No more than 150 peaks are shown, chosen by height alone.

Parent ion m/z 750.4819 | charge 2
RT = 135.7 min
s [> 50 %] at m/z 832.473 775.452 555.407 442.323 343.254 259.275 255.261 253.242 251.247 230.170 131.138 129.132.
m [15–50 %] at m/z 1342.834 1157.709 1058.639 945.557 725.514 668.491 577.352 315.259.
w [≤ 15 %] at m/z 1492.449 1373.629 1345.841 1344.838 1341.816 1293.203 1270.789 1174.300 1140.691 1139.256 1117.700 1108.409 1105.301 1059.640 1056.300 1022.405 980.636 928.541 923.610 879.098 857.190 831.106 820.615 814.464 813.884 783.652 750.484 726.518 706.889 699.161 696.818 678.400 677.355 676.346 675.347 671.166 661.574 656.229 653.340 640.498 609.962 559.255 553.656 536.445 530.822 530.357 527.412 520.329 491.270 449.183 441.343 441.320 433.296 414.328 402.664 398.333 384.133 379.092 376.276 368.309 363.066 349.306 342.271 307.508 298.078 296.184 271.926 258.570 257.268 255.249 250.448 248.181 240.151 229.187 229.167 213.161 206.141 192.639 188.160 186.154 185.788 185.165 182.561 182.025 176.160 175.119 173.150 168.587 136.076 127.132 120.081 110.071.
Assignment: (tmt)-IVLLGPTGSGK(tmt)
Certainty: 99%
PTMs: a TMT 6/10/11-plex tag on the N-terminus and a TMT 6/10/11-plex tag on K11; Elemental formula: C63[13C]8H124N14[15N]2O18; Precursor mass error: +0.3 ppm; Matched intensity: 62%; Bonds covered: 10 of 10; From protein: Adenylate kinase (MGAL_10B092028, A0A8B6H7L7)
Interpreted peaks:
y_1	376.276
y_2	433.296
y_3	520.329
y_4	577.352
y_5	678.400
y_6	775.452
y_7	832.473
y_8	945.557
y_9	1058.639
y_10	1157.709
b_1	343.254
b_2	442.323
b_3	555.407
b_4	668.491
b_5	725.514
b_7	923.610
b_8	980.636
y_7-H2O	814.464
y_10-NH3	1140.691
a_1	315.259
a_2	414.328
a_3	527.412
a_4	640.498
precursor(2+)	750.484
VL-CO internal	185.165
VL internal	213.161
cleaved tag	230.170
tag reporter	127.132
tag reporter	129.132
tag reporter	131.138
b_5 M+1	726.518
y_9 M+1	1059.640

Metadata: The biological material was derived from Mytilus galloprovincialis. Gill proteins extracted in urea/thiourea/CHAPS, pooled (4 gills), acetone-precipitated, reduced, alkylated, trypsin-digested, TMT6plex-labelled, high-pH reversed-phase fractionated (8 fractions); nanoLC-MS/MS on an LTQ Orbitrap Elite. Sample conditions: run type: fraction series; material: gills; mixed conditions: control, solvent control (acetone) and TDCPP 10 µg/L at 7 and 28 days; extract: high pH reversed-phase peptide fraction; fraction: fraction 8. The sample was digested using trypsin. Measured on LTQ Orbitrap Elite.